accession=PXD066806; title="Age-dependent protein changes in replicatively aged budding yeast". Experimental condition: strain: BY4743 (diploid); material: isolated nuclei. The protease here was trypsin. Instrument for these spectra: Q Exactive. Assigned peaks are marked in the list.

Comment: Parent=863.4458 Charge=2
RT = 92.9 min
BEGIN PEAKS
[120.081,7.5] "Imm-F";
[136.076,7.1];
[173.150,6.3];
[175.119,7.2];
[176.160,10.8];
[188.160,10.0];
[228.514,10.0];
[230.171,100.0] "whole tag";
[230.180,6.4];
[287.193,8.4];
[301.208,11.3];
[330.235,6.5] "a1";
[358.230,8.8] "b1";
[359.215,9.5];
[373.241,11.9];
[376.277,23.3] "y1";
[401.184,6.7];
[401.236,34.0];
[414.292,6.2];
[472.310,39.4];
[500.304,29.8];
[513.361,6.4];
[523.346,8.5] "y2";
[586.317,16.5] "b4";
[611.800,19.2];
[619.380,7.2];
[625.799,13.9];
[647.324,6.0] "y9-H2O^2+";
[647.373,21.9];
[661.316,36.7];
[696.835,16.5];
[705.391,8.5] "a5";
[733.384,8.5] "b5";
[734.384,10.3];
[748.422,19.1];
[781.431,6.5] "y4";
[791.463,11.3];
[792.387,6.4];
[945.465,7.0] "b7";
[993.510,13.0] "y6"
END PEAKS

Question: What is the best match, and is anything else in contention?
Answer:
- [TMT6plex]-QGGNFPDEEFK[TMT6plex] (confidence 0.99)

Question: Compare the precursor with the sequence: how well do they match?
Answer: Taking 863.4460 as the calculated m/z, the error equals -0.3 ppm.

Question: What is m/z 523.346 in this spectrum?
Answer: The annotation at m/z 523.346 is y2, which stands for the last 2 residues (FK), charge 1+.

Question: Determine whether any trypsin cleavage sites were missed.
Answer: No site was missed.